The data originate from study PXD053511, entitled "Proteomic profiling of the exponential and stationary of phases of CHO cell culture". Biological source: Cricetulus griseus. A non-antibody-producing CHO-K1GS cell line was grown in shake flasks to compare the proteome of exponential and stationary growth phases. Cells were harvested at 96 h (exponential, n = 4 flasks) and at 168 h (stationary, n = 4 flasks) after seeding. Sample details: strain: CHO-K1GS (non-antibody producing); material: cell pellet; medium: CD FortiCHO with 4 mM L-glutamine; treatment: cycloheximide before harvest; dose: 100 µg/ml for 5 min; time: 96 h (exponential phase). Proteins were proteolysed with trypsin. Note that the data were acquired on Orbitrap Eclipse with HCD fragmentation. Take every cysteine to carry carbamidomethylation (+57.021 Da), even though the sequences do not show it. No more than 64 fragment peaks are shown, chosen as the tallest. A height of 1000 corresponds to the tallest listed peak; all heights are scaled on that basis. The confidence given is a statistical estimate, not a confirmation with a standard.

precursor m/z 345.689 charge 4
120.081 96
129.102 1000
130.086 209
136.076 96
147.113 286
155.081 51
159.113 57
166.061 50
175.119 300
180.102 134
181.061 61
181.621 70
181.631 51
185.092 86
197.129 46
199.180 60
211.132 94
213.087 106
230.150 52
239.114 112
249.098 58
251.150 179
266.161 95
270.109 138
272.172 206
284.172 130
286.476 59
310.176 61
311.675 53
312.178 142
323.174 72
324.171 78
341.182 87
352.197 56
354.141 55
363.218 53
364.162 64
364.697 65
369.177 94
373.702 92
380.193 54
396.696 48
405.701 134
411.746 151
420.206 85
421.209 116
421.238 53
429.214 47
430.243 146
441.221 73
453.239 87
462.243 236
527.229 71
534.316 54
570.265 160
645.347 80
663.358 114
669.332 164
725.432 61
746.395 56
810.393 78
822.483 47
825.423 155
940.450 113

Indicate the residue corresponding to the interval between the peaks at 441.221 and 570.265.
Observed 129.044, residue mass 129.043, matched to glutamate (E).

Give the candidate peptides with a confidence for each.
ITKPDGVVEEHR
Confidence: confident

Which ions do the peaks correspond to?
175.119 is y1; 197.129 is b2-H2O; 312.178 is y2; 341.182 is p-H2O^4; 441.221 is y3; 570.265 is y4; 669.332 is y5; 825.423 is y7; 940.450 is y8

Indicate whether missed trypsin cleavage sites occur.
It has none.

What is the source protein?
HCLS1-associated protein X-1 (Hax1, A0A3L7IGC1), residues 214 to 225.

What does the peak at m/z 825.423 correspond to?
The peak at m/z 825.423 belongs to y7, i.e. the last 7 residues (GVVEEHR), charge 1+.

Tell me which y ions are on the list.
y1, y2, y3, y4, y5, y7 and y8.